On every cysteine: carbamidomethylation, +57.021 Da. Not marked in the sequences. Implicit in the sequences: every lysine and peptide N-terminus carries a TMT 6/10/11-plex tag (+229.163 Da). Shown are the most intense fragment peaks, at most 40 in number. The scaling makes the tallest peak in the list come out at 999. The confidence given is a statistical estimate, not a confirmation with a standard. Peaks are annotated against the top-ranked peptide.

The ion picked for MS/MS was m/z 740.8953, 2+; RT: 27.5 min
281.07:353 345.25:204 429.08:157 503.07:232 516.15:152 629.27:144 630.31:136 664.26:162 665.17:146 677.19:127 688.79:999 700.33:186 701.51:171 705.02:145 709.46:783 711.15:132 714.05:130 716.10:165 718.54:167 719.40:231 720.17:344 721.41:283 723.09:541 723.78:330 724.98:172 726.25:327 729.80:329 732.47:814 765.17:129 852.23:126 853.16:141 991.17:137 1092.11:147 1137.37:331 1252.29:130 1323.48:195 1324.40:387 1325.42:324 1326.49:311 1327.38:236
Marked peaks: 664.26 -> y3, 765.17 -> y4, 852.23 -> y5, 345.25 -> b1, 516.15 -> b4, 629.27 -> b5, 716.10 -> b6
First choice: DGGGLSTQCK
Chance of being right: 90%
Modifications: only the fixed ones | Calculated mass: 1479.7757 Da | Precursor mass error: +0.2 ppm | Bond coverage: 5 of 9 | Protein: Protocadherin gamma-B6 (PCDHGB6, Q9Y5F9) | Protein's organism: Homo sapiens

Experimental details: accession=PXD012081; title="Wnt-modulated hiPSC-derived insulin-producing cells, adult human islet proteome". Sample species: Homo sapiens. The sample: run type: fraction series; material: hiPSC-derived pancreatic endocrine cells and adult pancreatic islets (mixed in TMT pool); extract: basic pH reversed-phase peptide fraction. Protease: trypsin. Acquisition: CID on Orbitrap Fusion. MS2 resolution: low (0.5 m/z tolerance).